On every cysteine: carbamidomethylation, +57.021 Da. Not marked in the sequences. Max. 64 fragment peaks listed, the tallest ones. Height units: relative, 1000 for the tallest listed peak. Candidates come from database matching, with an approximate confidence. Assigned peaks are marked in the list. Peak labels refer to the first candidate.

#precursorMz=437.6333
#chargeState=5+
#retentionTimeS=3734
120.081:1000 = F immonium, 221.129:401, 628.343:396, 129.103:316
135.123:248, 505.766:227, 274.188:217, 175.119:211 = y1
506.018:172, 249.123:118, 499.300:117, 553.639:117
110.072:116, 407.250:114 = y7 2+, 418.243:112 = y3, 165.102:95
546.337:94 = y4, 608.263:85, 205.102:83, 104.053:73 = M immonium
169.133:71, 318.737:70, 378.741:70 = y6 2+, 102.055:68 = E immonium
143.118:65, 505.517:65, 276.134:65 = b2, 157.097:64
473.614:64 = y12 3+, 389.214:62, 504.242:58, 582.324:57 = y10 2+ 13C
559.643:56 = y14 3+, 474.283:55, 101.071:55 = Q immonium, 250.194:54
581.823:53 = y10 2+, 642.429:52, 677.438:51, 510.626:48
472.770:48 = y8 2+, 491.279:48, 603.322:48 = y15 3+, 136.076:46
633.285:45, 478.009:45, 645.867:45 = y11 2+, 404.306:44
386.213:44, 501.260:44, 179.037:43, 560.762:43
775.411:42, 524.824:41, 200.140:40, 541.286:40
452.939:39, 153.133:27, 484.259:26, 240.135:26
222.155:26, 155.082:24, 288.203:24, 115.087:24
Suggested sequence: FQTMEEKKAFMGPLKKDR 99%
PTMs: none
Formula: C97H158N26O27S2
Calculated mass: 2183.1231 Da
Precursor mass error: +3.2 ppm
Bond coverage: 12 of 17
Source protein: Large ribosomal subunit protein uL3 (RPL3, P39023)
Protein positions: 379-396
Protein's organism: Homo sapiens
Order not shown by the fragments: F1-Q2, A9-F10, P13-L14, K16-D17

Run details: The sample was taken from Homo sapiens. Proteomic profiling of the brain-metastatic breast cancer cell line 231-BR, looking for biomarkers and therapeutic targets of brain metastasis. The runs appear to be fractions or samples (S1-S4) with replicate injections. Protease used: trypsin. The peptide ions were fragmented by HCD.